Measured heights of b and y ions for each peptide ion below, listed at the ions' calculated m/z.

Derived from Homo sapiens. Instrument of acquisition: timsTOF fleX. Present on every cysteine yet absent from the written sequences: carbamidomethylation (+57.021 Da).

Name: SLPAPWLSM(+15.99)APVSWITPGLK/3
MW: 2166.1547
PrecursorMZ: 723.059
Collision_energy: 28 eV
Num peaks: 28
369.213 56 b4
407.745 59 y7++
414.271 35 y4
451.261 52 y8++
466.266 7 b5
515.319 64 y5
549.321 60 y10++
584.840 99 y11++
628.403 64 y6
652.345 35 b6
658.358 23 y12++
701.874 100 y13++
758.416 44 y14++
765.429 70 b7
814.482 38 y7
851.455 69 y15++
899.982 36 y16++
901.514 35 y8
935.500 48 y17++
984.027 40 y18++
999.497 35 b9
1000.583 30 y9
1070.534 43 b10
1097.635 40 y10
1168.672 13 y11
1266.655 25 b12
1315.708 6 y12
1353.687 13 b13

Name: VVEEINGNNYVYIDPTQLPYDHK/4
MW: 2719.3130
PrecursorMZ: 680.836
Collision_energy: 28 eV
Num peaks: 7
659.315 90 y5
741.378 52 b7
772.399 91 y6
855.421 54 b8
876.436 61 y14++
933.457 49 y15++
990.479 100 y16++

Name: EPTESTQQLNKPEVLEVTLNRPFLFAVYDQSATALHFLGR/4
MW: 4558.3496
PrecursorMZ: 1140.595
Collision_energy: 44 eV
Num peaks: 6
629.352 100 y5
773.331 58 b7
813.473 95 y7
914.521 78 y8
985.558 20 y9
1072.590 75 y10

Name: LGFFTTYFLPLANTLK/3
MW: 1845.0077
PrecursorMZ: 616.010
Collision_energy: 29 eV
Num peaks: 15
361.245 30 y3
378.734 57 y7++
435.276 47 y8++
465.250 39 b4
475.287 36 y4
546.325 42 y5
566.297 34 b5
659.409 32 y6
667.345 52 b6
756.461 100 y7
830.408 80 b7
869.545 29 y8
977.477 26 b8
1016.614 48 y9
1179.677 13 y10

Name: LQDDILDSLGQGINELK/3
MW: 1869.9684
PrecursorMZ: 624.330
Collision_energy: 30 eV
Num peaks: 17
260.197 77 y2
472.204 29 b4
486.280 9 y9++
503.282 39 y4
529.796 7 y10++
585.288 100 b5
616.366 71 y5
673.388 39 y6
698.372 44 b6
801.446 37 y7
813.399 7 b7
815.420 8 y15++
858.468 45 y8
900.431 15 b8
971.552 40 y9
1058.584 38 y10
1173.611 45 y11

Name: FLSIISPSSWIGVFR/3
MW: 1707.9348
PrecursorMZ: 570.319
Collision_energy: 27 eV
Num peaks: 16
261.160 38 b2
322.187 65 y2
421.256 57 y3
461.276 7 b4
478.277 100 y4
524.782 70 y9++
574.360 31 b5
591.361 62 y5
661.392 27 b6
777.441 42 y6
845.477 45 b8
864.473 86 y7
932.509 22 b9
951.505 39 y8
1048.557 41 y9
1135.589 17 y10

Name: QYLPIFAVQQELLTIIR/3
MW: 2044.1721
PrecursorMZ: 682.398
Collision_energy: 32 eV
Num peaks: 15
401.287 41 y3
493.306 52 y8++
502.335 100 y4
557.335 80 y9++
615.350 61 b5
615.419 49 y5
728.503 61 y6
762.419 47 b6
820.990 75 y14++
833.456 42 b7
857.545 38 y7
877.532 52 y15++
932.524 15 b8
985.604 33 y8
1113.663 49 y9

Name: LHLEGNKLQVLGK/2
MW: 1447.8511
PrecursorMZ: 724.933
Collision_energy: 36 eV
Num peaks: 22
204.134 20 y2
251.150 38 b2
317.218 19 y3
364.234 31 b3
416.287 35 y4
493.277 83 b4
544.345 56 y5
550.298 35 b5
657.429 19 y6
664.341 46 b6
785.524 15 y7
792.436 56 b7
899.567 30 y8
905.520 38 b8
956.589 74 y9
1033.579 22 b9
1085.631 76 y10
1132.647 30 b10
1198.715 100 y11
1245.731 29 b11
1302.753 18 b12
1335.774 7 y12

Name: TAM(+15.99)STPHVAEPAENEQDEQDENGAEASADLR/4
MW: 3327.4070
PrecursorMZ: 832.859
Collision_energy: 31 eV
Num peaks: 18
381.193 55 y7++
474.267 58 y4
502.244 79 y10++
521.237 68 b10++
561.299 81 y5
624.279 89 y12++
632.336 8 y6
669.803 56 b13++
742.319 50 b7
761.379 57 y7
791.346 100 b15++
832.416 37 y8
889.437 52 y9
977.410 72 b18++
1041.467 10 b10
1095.954 68 y20++
1163.474 8 b21++
1209.557 41 b12

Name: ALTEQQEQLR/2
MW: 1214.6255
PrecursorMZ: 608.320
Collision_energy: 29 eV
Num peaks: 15
286.176 46 b3
288.203 32 y2
415.219 20 b4
416.262 11 y3
543.277 20 b5
545.304 32 y4
671.336 28 b6
673.363 100 y5
800.378 28 b7
801.421 99 y6
928.437 15 b8
930.464 92 y7
1031.512 69 y8
1041.521 21 b9
1144.596 6 y9